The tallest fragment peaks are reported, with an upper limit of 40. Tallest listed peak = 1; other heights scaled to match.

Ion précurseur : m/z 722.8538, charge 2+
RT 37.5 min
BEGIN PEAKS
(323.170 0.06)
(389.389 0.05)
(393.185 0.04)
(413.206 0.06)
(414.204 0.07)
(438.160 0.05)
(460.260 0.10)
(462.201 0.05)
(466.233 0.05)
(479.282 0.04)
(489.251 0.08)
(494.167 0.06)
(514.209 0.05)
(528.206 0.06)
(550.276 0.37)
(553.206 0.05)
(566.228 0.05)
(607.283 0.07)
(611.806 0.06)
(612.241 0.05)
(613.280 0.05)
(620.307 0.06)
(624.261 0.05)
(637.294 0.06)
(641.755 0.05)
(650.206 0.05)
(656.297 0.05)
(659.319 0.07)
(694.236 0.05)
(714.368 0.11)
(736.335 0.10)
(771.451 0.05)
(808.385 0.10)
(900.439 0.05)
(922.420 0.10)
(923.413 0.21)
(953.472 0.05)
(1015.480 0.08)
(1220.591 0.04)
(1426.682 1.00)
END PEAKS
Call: QPPSIDAWGGGGFR (0.60)
Peak assignments: 323.170 = b3 | 550.276 = y6 | 620.307 = b6-18 | 922.420 = y9

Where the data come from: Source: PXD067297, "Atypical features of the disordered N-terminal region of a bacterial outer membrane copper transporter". The sample is from Caulobacter vibrioides NA1000. Experimental condition: strain: NA1000; medium: PYE. Protein digestion was performed with trypsin. The instrument in this experiment was timsTOF Pro.